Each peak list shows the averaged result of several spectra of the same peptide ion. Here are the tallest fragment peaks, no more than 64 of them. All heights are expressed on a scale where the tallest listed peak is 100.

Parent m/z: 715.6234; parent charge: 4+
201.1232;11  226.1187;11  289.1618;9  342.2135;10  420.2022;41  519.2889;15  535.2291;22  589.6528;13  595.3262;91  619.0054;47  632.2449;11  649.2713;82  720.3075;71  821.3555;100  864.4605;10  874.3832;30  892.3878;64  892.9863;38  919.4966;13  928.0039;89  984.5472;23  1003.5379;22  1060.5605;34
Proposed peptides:
1. KNVKPVHQMLHSVGLDALATANDMNR (fairly high)
Modifications: none | Chemical formula: C121H203N39O37S2
Peak labels:
289.1618 → y2
420.2022 → y3
535.2291 → y4
649.2713 → y5
720.3075 → y6
821.3555 → y7
892.3878 → y8
342.2135 → b3
519.2889 → b14 3+
595.3262 → b16 3+
928.0039 → b17 2+
619.0054 → b17 3+
984.5472 → b18 2+
632.2449 → y5-NH3
874.3832 → y8-H2O
226.1187 → b2-NH3
919.4966 → b17-NH3 2+

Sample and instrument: The sample was obtained from Escherichia coli. Dissociation method: HCD.